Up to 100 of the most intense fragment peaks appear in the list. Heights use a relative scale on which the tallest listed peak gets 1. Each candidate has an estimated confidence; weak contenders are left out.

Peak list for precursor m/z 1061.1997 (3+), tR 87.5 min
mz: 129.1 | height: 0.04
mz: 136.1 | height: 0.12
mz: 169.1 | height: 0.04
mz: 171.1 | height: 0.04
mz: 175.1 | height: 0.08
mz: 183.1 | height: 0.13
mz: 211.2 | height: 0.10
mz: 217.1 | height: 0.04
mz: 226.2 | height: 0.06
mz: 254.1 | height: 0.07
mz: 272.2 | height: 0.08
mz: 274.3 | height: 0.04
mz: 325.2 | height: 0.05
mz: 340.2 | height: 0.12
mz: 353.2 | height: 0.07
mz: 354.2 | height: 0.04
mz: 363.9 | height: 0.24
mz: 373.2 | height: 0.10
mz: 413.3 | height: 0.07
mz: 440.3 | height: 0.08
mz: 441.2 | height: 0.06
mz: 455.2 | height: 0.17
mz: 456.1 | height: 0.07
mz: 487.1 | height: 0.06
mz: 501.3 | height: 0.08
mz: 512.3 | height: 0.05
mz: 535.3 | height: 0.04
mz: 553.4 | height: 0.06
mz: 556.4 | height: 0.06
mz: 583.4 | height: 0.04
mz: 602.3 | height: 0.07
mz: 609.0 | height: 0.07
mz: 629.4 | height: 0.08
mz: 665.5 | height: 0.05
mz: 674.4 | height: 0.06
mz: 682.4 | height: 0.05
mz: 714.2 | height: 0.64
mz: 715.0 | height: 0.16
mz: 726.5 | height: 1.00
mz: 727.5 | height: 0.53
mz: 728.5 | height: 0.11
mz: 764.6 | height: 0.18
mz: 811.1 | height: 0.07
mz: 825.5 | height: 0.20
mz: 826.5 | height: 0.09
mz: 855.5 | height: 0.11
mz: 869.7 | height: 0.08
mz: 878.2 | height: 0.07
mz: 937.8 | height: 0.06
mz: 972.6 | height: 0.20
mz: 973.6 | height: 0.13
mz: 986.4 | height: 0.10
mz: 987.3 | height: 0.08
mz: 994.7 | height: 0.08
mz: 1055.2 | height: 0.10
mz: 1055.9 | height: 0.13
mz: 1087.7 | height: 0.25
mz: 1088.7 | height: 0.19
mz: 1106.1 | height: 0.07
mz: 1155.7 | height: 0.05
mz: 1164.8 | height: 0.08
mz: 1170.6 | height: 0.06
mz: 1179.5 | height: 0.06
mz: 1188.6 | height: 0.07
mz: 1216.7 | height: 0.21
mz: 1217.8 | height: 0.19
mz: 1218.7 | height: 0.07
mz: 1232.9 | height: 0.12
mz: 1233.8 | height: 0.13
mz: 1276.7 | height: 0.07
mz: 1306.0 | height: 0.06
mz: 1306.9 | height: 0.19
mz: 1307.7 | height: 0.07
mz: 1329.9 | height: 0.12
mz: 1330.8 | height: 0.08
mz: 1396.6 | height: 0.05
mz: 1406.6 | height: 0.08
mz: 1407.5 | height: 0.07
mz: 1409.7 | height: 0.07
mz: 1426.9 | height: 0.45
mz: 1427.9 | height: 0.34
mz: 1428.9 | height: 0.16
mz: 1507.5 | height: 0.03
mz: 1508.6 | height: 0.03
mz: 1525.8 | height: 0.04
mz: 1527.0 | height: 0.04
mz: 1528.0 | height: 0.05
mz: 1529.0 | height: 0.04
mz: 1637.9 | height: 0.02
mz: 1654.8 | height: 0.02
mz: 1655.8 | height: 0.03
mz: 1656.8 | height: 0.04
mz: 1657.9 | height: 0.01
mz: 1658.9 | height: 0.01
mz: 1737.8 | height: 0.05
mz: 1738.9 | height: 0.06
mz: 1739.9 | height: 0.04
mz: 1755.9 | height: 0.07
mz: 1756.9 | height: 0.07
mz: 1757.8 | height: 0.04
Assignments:
175.1: y1
274.3: y2
373.2: y3
501.3: y4
629.4: y5
726.5: y6
363.9: y6²⁺
825.5: y7
413.3: y7²⁺
972.6: y8
1087.7: y9
1216.7: y10
609.0: y10²⁺
1329.9: y11
1426.9: y12
714.2: y12²⁺
1528.0: y13
764.6: y13²⁺
1232.9: y21²⁺
1406.6: y24²⁺
171.1: b2
272.2: b3
855.5: b8
1188.6: b11
1654.8: b15
1755.9: b16
254.1: b3-H2O
353.2: b4-H2O
440.3: b5-H2O
553.4: b6-H2O
1737.8: b16-H2O
869.7: b16-H2O²⁺
136.1: immonium Y
727.5: y6 13C
826.5: y7 13C
973.6: y8 13C
1088.7: y9 13C
1217.8: y10 13C
1330.8: y11 13C
1427.9: y12 13C
1529.0: y13 13C
1756.9: b16 13C
Leading candidate: IGTVSIFHMSDSYSETPLEDFVPQKVVR
Confidence: almost certain, 99%
Next best: none
Molecular formula: C143H221N35O45S
Theoretical neutral mass: 3180.5802 Da
Error: -0.9 ppm
Explained intensity: 63%
Bond coverage: 19 of 27
Species: Homo sapiens
Observed mass: 3180.577 Da
Residues whose order the peaks leave open: I1-G2, S5-F7, M9-D11, S12-E15

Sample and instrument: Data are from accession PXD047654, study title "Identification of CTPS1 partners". Sample organism: Homo sapiens. The study asks which proteins associate with the CTP synthetase CTPS1. GFP-tagged CTPS1 or GFP alone was stably expressed in CTPS1-knockout HEK293T cells and pulled down with anti-GFP beads for interactor identification by LC-MS/MS, with four independent samples per bait. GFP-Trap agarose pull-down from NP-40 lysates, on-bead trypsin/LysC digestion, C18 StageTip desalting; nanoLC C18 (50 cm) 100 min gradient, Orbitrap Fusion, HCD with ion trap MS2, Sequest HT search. The sample: strain: HEK293T; material: cells; extract: GFP-Trap immunoprecipitate, on-bead tryptic digest. The sample was digested using trypsin. Recorded with HCD fragmentation (instrument: Orbitrap Fusion). Low-resolution MS/MS; allow 0.5 m/z on fragment masses.